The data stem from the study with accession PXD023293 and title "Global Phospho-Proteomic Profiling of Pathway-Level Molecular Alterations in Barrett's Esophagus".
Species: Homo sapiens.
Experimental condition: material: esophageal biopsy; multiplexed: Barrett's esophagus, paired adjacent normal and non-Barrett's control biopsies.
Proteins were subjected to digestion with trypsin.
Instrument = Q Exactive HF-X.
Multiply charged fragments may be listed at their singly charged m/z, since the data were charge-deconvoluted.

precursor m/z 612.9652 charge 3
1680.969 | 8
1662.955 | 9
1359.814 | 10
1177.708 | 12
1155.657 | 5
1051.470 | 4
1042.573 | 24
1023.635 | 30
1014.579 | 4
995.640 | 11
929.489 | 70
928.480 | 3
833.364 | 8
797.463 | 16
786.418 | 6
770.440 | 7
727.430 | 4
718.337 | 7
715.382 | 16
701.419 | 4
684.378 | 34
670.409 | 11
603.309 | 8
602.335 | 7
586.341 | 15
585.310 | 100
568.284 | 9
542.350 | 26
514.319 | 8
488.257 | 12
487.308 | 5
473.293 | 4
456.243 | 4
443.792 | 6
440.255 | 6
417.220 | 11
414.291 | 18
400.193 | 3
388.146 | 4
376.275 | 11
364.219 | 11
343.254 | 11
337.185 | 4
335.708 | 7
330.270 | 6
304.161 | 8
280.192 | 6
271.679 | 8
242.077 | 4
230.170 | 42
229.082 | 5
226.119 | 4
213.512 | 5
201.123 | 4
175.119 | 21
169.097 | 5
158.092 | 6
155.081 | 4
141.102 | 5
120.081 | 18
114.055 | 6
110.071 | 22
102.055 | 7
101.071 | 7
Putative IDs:
* (ac)-ADK(tmt)EAAFDDAVEER 0.99
Formula: C75[13C]4H122N19[15N]O30 | Explained intensity: 23% | Observed mass: 1835.874 Da | Residues the ladder does not order: A6-F7, A10-E12
Peak annotations:
175.119 y(1)+
304.161 y(2)+
603.309 y(5)+
718.337 y(6)+
833.364 y(7)+
1051.470 y(9)+
114.055 b(1)+
229.082 b(2)+
586.341 b(3)+
715.382 b(4)+
786.418 b(5)+
158.092 y(1)-NH3+
602.335 int(DK(tmt)E)
102.055 E immonium
120.081 F immonium
230.170 whole tag